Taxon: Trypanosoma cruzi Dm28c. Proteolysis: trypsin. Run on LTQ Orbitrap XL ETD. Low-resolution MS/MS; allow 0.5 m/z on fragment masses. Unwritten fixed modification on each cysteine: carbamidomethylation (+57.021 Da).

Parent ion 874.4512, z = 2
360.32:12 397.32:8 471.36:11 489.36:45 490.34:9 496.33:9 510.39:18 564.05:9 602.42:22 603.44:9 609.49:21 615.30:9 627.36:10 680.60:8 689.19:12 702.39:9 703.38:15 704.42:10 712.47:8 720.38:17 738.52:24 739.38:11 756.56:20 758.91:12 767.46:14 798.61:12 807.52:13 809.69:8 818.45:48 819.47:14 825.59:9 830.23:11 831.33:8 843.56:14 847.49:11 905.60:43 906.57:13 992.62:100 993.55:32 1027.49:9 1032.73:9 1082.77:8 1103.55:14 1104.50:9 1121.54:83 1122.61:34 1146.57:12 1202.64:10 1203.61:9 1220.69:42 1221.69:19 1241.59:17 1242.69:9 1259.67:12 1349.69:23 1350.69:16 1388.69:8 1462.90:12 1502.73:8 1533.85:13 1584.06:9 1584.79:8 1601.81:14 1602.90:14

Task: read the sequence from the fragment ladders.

Taking the precursor at m/z 874.4512 with its charge of 2+, we get a neutral mass of 1746.888 Da.

y ions in order from the C-terminus, measured from water plus a proton (19.018):
y 360.32: +341.30 = a gap that this step does not resolve
y 489.36: +129.04 = E
y 602.42: +113.06 = L/I
y 703.38: +100.96 = T
y 818.45: +115.07 = D
y 905.60: +87.15 = S
y 992.62: +87.02 = S
y 1121.54: +128.92 = E
y 1220.69: +99.15 = V
y 1349.69: +129.00 = E
y 1462.90: +113.21 = L/I
y 1533.85: +70.95 = A
MH+ - last y ion: 214.05 = a gap that fits D + V, or L/I + T (order open)

The b ions, taken from the N-terminus, build up from a proton (1.007):
b 627.36: +626.35 = a gap that this step does not resolve
b 756.56: +129.20 = E
b 843.56: +87.00 = S
b 1146.57: +303.01 = a gap that fits F + R, or M(+15.99) + R (order open)
b 1259.67: +113.10 = L/I
b 1388.69: +129.02 = E
b 1502.73: +114.04 = N
b 1601.81: +99.08 = V
(MH+ - H2O) less the final b ion: 128.07 = K/Q

Result: (214.05 Da)ALEVESSDTLENV(K/Q), incomplete where a mass is shown. L stands for leucine or isoleucine, which have the same mass.

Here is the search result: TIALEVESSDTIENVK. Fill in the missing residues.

214.05: TI, 214.132 by calculation
Whole peptide: calculated 1746.889 Da, measured 1746.888.

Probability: 99%
Explained peaks:
m/z 360.32: y(3)
m/z 471.36: y(4)-H2O
m/z 489.36: y(4)
m/z 490.34: y(4) isotope
m/z 510.39: b(5)-H2O
m/z 602.42: y(5)
m/z 603.44: y(5) isotope
m/z 609.49: b(6)-H2O
m/z 627.36: b(6)
m/z 703.38: y(6)
m/z 738.52: b(7)-H2O
m/z 739.38: b(7)-H2O isotope
m/z 756.56: b(7)
m/z 767.46: y(14)++
m/z 818.45: y(7)
m/z 819.47: y(7) isotope
m/z 825.59: b(8)-H2O
m/z 843.56: b(8)
m/z 905.60: y(8)
m/z 906.57: y(8) isotope
m/z 992.62: y(9)
m/z 993.55: y(9) isotope
m/z 1027.49: b(10)-H2O
m/z 1103.55: y(10)-H2O
m/z 1104.50: y(10)-H2O isotope
m/z 1121.54: y(10)
m/z 1122.61: y(10) isotope
m/z 1146.57: b(11)
m/z 1202.64: y(11)-H2O
m/z 1203.61: y(11)-H2O isotope
m/z 1220.69: y(11)
m/z 1221.69: y(11) isotope
m/z 1241.59: b(12)-H2O
m/z 1242.69: b(12)-H2O isotope
m/z 1259.67: b(12)
m/z 1349.69: y(12)
m/z 1350.69: y(12) isotope
m/z 1388.69: b(13)
m/z 1462.90: y(13)
m/z 1502.73: b(14)
m/z 1533.85: y(14)
m/z 1584.79: b(15)-NH3
m/z 1601.81: b(15)
m/z 1602.90: b(15) isotope